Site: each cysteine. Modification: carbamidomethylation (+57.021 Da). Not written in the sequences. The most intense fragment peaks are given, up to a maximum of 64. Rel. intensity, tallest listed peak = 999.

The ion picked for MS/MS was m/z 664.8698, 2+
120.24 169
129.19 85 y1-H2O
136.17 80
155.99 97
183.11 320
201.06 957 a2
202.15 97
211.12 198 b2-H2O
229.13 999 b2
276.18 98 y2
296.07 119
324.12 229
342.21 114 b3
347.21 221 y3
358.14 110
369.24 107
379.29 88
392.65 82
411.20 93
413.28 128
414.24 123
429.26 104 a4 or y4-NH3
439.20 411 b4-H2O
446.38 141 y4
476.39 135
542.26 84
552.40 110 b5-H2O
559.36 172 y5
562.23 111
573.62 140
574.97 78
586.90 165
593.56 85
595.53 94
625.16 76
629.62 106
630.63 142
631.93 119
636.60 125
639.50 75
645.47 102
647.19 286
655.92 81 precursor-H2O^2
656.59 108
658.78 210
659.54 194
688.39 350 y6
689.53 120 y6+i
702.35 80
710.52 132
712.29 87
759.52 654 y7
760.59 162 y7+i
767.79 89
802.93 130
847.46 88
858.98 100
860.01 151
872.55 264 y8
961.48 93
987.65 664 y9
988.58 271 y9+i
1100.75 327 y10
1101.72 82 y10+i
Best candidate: EVIDLAEIVAEK
Certainty: confident
Elemental formula: C59H101N13O21
Monoisotopic mass: 1327.7235 Da
Precursor mass error: +1.2 ppm
Explained intensity: 56%
Backbone bonds with an ion: 9 of 11
Observed mass: 1327.725 Da
Order taken from the database: E1-V2, E11-K12

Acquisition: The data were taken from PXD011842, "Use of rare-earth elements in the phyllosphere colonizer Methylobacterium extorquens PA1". Organism: Methylorubrum extorquens PA1. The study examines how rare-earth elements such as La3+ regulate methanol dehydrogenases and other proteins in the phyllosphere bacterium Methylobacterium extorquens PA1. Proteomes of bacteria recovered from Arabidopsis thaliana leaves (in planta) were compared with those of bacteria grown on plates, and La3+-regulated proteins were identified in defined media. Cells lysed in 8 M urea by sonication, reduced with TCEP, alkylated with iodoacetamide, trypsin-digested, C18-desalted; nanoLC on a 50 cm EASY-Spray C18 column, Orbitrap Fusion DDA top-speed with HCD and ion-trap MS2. Sample details: strain: PA1; material: bacterial cells; setting: in planta (Arabidopsis thaliana phyllosphere). Enzyme: trypsin. Instrument: Orbitrap Fusion; fragmentation: HCD. Fragments were measured at unit resolution, so match them within 0.5 m/z.